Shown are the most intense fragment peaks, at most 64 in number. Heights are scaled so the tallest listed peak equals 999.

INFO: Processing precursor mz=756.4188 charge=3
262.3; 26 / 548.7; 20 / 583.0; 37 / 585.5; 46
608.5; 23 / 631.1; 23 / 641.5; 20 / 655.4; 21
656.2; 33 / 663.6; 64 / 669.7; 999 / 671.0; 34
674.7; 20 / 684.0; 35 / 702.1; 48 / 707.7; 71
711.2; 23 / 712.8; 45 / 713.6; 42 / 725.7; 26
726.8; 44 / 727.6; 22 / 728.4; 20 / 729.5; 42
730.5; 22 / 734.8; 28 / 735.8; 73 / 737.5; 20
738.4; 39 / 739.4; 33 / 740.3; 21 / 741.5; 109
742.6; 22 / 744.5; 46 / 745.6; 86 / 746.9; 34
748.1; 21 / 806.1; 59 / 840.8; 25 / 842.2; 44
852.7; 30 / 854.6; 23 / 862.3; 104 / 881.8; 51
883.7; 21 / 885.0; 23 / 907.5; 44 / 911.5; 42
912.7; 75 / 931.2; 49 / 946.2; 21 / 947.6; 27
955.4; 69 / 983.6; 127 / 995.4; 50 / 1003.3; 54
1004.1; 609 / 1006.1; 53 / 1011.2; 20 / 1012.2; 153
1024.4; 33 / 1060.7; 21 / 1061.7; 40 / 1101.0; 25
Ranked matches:
1. FNPSVLKDSALSTH(+57.02)KPIEVK (prob. 60%)
2. FNPSVLKDSALSTHK(+57.02)PIEVK (prob. 15%)
3. FNPSVLK(+57.02)DSALSTHKPIEVK (prob. 5%)
Neutral mass: 2266.235 Da
Ions assigned under the best match: 262.3 is b2 | 585.5 is y5 | 669.7 is y18 3+ | 684.0 is y12 2+ | 741.5 is y13 2+ | 862.3 is y15 2+ | 907.5 is y7

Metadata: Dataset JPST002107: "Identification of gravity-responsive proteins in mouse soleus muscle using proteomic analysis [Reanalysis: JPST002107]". The sample originates from Mus musculus. Proteolytic enzyme: trypsin. The measurements used LTQ Orbitrap Elite as the mass spectrometer and CID for fragmentation. Low-resolution MS/MS; allow 0.5 m/z on fragment masses.